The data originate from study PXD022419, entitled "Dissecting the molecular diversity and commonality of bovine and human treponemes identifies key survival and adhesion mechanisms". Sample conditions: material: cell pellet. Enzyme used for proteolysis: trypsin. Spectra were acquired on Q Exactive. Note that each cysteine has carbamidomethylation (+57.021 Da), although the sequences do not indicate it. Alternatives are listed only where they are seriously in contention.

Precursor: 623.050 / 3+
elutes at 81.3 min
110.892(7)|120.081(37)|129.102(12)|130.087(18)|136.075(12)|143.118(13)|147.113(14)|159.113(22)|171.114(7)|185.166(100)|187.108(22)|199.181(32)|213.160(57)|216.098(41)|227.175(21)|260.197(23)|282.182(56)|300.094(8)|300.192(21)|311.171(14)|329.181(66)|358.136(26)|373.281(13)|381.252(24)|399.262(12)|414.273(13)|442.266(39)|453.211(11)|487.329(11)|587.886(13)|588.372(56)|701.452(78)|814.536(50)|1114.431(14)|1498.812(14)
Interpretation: VISVLGAGGDALLLTNLIK
Posterior probability: 99%
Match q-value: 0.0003
Ions assigned: y1 at 147.113 | y2 at 260.197 | y3 at 373.281 | y4 at 487.329 | y5 at 588.372 | y6 at 701.452 | y7 at 814.536 | b2 at 213.160 | b3 at 300.192 | b4 at 399.262 | y1-H2O at 129.102 | y1-NH3 at 130.087 | b3-H2O at 282.182 | b4-H2O at 381.252 | a2 at 185.166 | int(LG-CO) at 143.118 | int(SV-CO) at 159.113 | int(LG) at 171.114 | int(SV) at 187.108 | int(LL-CO) at 199.181 | int(TN) at 216.098 | int(LL) at 227.175 | int(LTN-H2O) at 311.171 | int(LTN) at 329.181 | int(LLTN) at 442.266